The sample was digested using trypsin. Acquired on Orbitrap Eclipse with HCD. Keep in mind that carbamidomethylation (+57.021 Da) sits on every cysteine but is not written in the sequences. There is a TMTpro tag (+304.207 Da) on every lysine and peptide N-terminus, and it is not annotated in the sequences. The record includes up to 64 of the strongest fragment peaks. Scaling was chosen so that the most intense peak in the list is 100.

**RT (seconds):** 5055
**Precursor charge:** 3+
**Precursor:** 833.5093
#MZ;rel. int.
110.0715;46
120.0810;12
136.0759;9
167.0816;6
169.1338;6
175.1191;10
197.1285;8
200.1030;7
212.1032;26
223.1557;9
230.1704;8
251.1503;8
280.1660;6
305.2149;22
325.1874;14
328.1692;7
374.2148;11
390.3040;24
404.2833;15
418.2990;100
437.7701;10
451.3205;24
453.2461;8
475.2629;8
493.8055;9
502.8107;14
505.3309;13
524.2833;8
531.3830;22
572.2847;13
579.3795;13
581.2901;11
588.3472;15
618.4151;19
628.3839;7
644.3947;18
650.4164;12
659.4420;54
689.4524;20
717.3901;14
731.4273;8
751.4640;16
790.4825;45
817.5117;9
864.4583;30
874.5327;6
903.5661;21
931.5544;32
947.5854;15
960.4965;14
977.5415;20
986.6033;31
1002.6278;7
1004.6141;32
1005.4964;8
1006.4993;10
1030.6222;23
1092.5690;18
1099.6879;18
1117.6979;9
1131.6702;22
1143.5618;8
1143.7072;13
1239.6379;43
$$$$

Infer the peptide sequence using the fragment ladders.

For precursor m/z 833.5093 and charge 3+: neutral mass 2497.506 Da.

y ladder as read from the C-terminus, with water plus a proton (19.018) as the base:
y1 451.3205: +432.3027 = K(+304.21)
y2 579.3795: +128.0590 = Q
y3 650.4164: +71.0369 = A
y4 751.4640: +101.0476 = T
y6 947.5854: +196.1214 = a gap consistent with P + V
y8 1131.6702: +184.0848 = a gap consistent with P + S
MH+ exceeds the last y ion by 1366.84, corresponding to residues not identified by this step

b series from the N-terminal end, starting value H+ (1.007):
b1 418.2990: +417.2917 = L/I with the terminal +304.21
b2 531.3830: +113.0840 = L/I
b3 659.4420: +128.0590 = Q
b4 790.4825: +131.0405 = M
b5 903.5661: +113.0836 = L/I
b6 1004.6141: +101.0480 = T
b7 1117.6979: +113.0838 = L/I

Given the precursor mass, the b ion at 1117.6979 and the y ion at 1131.6702 break bonds that are 250.15 apart: a gap consistent with H + L/I

Combined: LLQMLTL<250.15><184.0848><196.1214>TAQK. These steps give only the mass of each gap. L stands for leucine or isoleucine, which have the same mass.

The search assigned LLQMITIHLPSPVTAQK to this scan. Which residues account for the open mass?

250.15: HL, 250.143 by calculation
184.0848: PS, 184.085 by calculation
196.1214: PV, 196.121 by calculation
Its calculated mass is 2497.495 Da, and the precursor gives 2497.506.

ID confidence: 99%
Explained peaks: 110.07 (immonium H), 169.13 (internal-PV-CO), 197.13 (internal-PV), 200.10 (internal-AQ), 223.16 (internal-IH-CO), 251.15 (internal-IH), 305.21 (tag ion), 390.30 (a1), 418.30 (b1), 451.32 (y1), 531.38 (b2), 579.38 (y2), 650.42 (y3), 659.44 (b3), 751.46 (y4), 790.48 (b4), 874.53 (b13++), 903.57 (b5), 947.59 (y6), 986.60 (b6-H2O), 1004.61 (b6), 1099.69 (b7-H2O), 1117.70 (b7), 1131.67 (y8)